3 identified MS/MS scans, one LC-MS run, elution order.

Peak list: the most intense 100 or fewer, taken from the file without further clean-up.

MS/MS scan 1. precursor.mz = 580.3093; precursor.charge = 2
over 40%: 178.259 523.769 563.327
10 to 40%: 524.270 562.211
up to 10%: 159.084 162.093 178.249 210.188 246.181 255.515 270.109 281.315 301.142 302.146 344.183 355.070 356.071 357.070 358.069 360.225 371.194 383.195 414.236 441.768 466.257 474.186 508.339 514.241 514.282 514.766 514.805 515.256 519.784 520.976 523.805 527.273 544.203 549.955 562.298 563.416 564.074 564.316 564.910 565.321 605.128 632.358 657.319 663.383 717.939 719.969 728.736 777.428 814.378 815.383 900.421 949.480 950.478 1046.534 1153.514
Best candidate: LPGDNVGFNVK - 0.98
Error: +0.6 ppm; Neutral mass: 1158.604 Da
Ion assignments: [(246.181, "y(2)"), (270.109, "int(PGD)"), (360.225, "y(3)"), (383.195, "b(4)"), (514.766, "y(10)-H2O++"), (515.256, "y(10)-NH3++"), (523.769, "y(10)++"), (524.270, "y(10)++ iso1"), (564.316, "y(5)"), (565.321, "y(5) iso1"), (663.383, "y(6)"), (777.428, "y(7)"), (949.480, "y(9)"), (950.478, "y(9) iso1"), (1046.534, "y(10)")]

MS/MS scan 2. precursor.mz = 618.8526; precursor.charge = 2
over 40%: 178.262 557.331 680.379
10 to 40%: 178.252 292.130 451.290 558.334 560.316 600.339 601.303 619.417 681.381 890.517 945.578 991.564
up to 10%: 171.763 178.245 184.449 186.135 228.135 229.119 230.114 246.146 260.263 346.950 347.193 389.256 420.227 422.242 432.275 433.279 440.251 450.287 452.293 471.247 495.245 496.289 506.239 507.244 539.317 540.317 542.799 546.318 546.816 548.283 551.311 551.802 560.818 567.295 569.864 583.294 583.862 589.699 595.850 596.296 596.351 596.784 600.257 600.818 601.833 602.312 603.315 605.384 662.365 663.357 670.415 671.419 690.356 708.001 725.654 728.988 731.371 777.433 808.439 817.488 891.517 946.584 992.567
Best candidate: YQKFLPLTQV - 0.99
Error: -0.6 ppm; Organism: Homo sapiens; Neutral mass: 1235.691 Da
Ion assignments: [(228.135, "y(2)-H2O"), (229.119, "y(2)-NH3"), (230.114, "int(TQ)"), (246.146, "y(2)"), (292.130, "b(2)"), (347.193, "y(3)"), (389.256, "int(KFL)"), (420.227, "b(3)"), (440.251, "int(PLTQ)"), (496.289, "b(8)++"), (539.317, "y(5)-H2O"), (540.317, "y(5)-H2O iso1"), (551.311, "b(9)-H2O++"), (551.802, "b(9)-NH3++"), (557.331, "y(5)"), (558.334, "y(5) iso1"), (560.316, "b(9)++"), (560.818, "b(9)++ iso1"), (567.295, "b(4)"), (662.365, "b(5)-H2O"), (663.357, "b(5)-NH3"), (670.415, "y(6)"), (671.419, "y(6) iso1"), (680.379, "b(5)"), (681.381, "b(5) iso1"), (777.433, "b(6)"), (817.488, "y(7)"), (890.517, "b(7)"), (891.517, "b(7) iso1"), (945.578, "y(8)"), (946.584, "y(8) iso1"), (991.564, "b(8)"), (992.567, "b(8) iso1")]

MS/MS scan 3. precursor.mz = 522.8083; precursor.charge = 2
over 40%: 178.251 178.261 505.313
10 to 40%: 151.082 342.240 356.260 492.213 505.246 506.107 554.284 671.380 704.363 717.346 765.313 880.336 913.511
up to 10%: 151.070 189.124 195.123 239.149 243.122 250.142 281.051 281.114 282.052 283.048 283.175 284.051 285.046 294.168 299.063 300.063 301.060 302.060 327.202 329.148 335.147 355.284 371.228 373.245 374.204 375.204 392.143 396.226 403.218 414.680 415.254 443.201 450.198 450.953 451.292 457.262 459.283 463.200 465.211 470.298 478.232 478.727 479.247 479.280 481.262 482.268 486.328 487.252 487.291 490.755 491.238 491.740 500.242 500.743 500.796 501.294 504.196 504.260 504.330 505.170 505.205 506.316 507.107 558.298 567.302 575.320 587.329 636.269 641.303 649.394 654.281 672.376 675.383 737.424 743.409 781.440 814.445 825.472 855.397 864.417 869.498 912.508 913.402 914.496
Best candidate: AGAPVYLAAVL - 0.90
Error: +0.5 ppm; Neutral mass: 1043.602 Da
Ion assignments: [(373.245, "y(4)"), (396.226, "b(5)"), (486.328, "y(5)"), (649.394, "y(6)"), (743.409, "b(8)"), (814.445, "b(9)"), (913.511, "b(10)")]

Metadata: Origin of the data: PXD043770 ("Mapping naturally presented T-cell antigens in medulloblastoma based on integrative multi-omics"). Species: Homo sapiens. Digestion protocol: none (no protease). The fragmentation method was CID, and the measurements were made on Orbitrap Fusion Lumos.